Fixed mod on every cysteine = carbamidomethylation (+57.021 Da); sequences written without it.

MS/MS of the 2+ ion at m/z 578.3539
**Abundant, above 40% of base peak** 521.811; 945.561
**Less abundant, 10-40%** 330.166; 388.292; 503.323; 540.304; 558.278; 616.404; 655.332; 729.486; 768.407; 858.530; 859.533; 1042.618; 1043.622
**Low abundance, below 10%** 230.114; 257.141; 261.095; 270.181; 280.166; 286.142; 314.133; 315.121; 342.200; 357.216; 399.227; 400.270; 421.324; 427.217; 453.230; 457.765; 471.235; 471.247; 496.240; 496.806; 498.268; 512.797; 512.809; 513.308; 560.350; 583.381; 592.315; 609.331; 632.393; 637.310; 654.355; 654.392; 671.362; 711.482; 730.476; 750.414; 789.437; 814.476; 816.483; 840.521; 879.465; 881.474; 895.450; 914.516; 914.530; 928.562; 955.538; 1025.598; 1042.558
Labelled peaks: {"y3 +LKK": 388.292, "y4 +D": 503.323, "y5 +I": 616.404, "y6 +L": 729.486, "y7 +E": 858.530, "y8 +S": 945.561, "y9 +P": 1042.618, "y9²⁺": 521.811, "b4": 427.217, "b5 +L": 540.304, "b7 +ID": 768.407, "y6-H2O": 711.482, "y7-H2O": 840.521, "y9-NH3": 1025.598, "y9-H2O²⁺": 512.809, "b3-H2O": 280.166, "b7-H2O": 750.414, "a3": 270.181, "a4": 399.227, "internal-PSE": 314.133, "internal-SEL": 330.166, "internal-LID": 342.200, "internal-DLK": 357.216, "internal-ELID": 471.247, "internal-PSELID": 655.332, "y9-H2O²⁺ isotope": 513.308, "y9 isotope": 1043.622}
First choice: LPSELIDLKK (secure, 99%)
Formula: C53H94N12O16
Precursor error: +1.9 ppm
Cleavages seen: 7 of 9
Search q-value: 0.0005
Precursor neutral mass: 1154.693 Da
Order not shown by the fragments: L8-K10

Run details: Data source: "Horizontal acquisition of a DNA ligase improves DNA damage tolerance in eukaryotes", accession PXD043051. The specimen is from Adineta vaga. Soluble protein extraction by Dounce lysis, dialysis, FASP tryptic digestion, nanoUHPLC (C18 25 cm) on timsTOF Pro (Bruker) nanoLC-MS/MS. Conditions of this sample: material: whole animal soluble protein extract. Proteins were digested with trypsin. Data acquired on timsTOF Pro.